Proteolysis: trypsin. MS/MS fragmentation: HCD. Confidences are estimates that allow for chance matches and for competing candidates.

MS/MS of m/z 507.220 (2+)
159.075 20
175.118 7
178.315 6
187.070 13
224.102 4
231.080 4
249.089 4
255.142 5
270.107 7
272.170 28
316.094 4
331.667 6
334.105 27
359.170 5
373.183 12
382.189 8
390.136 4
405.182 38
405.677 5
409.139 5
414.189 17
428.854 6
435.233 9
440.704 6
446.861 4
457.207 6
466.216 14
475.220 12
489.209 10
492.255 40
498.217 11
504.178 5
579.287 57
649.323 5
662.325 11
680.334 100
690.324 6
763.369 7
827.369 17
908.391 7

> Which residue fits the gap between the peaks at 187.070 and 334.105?
Here the gap is 147.035, a match for methionine (M) with oxidation with its residue mass of 147.035.

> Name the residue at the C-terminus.
Arginine, R.

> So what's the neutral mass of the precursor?
1012.425 Da, obtained as 2 × (m/z − 1.00728).

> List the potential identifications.
DAM(ox)TSGYPR (99%)

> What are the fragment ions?
a(2)	159.075
y(1)	175.118
b(2)	187.070
internal-M(ox)T-H2O	231.080
internal-M(ox)T	249.089
y(2)-NH3	255.142
b(3)-CH4SO	270.107
y(2)	272.170
b(3)-H2O	316.094
y(6)-H2O 2+	331.667
b(3)	334.105
y(7)-CH4SO 2+	382.189
y(7)-H2O 2+	405.182
y(7)-NH3 2+	405.677
y(7) 2+	414.189
y(3)	435.233
y(8)-H2O 2+	440.704
precursor-CH4SO 2+	475.220
y(4)	492.255
precursor-H2O 2+	498.217
b(5)-H2O	504.178
y(5)	579.287
y(6)-H2O	662.325
y(6)	680.334
y(7)-CH4SO	763.369
y(7)	827.369

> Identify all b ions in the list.
b2 and b3.

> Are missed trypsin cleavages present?
None.